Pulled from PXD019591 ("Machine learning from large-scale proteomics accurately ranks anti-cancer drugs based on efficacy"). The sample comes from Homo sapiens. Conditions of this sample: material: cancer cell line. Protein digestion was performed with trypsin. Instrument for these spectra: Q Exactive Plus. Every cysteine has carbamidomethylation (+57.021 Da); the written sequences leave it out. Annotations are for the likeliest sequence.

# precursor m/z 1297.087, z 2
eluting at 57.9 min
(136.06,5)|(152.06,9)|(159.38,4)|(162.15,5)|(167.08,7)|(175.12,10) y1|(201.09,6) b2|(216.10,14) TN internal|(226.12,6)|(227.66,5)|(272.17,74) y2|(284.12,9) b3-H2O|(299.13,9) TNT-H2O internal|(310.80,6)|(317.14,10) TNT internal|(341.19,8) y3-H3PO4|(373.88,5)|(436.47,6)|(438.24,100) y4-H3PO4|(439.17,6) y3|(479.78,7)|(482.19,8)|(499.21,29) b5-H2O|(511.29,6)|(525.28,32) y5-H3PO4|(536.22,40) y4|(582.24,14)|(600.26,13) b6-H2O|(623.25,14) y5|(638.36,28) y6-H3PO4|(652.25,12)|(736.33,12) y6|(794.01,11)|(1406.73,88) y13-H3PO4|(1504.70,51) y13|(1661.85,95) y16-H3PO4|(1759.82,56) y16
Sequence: EATNTTSEPSAPSQDLLDLSPS[+79.9663]PR
P(correct): 0.90
PTMs: phosphorylation on S22
Calculated mass: 2592.1592 Da
Share of listed intensity explained: 86%
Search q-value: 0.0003
Protein: TOM1-like protein 1 (TOM1L1, O75674)
Location: 302-325
Species: Homo sapiens
Neutral mass: 2592.159 Da
Order not fixed by the main ion series: E1-A2, T3-E8, P9-A11, P12-D18